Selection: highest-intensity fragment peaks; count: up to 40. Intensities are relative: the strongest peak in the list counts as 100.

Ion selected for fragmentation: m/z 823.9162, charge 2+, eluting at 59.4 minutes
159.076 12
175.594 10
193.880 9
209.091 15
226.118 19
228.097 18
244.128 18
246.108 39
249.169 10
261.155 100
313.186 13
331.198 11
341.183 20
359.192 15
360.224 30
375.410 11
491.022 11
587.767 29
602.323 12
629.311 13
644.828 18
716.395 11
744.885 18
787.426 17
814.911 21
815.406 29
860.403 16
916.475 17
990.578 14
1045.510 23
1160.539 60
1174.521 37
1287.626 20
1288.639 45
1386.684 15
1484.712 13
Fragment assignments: 261.155 is y2; 360.224 is y3; 716.395 is y6; 787.426 is y7; 916.475 is y8; 1045.510 is y9; 1160.539 is y10; 1288.639 is y11; 644.828 is y11²⁺; 744.885 is y13²⁺; 159.076 is b2; 246.108 is b3; 359.192 is b4; 602.323 is b6; 860.403 is b8; 1174.521 is b11; 587.767 is b11²⁺; 1287.626 is b12; 1386.684 is b13; 244.128 is y2-NH3; 228.097 is b3-H2O; 341.183 is b4-H2O; 331.198 is a4; 814.911 is parent-H2O²⁺; 815.406 is parent-NH3²⁺
Assignment: TGSLKDEEANELVNK
Conf.: 0.99
Other candidates: none
Modified residues: none
Molecular formula: C68H115N19O28
Error: +1.2 ppm
Intensity explained: 83%
Backbone bonds with an ion: 11 of 14
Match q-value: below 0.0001
From protein: Phenylalanine--tRNA ligase beta subunit (pheT, O67620)
Location: 746-760

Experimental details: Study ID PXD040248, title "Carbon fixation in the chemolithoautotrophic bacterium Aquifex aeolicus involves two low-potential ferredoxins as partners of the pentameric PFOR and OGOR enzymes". The analysed material came from Aquifex aeolicus. The sample: strain: VF5; material: cells; medium: SME mineral medium with thiosulfate under H2/CO2; time: late exponential phase; extract: total protein extract (5% SDS), S-Trap digestion. The proteins had been digested by trypsin. The fragmentation method was HCD, and the measurements were made on Q Exactive.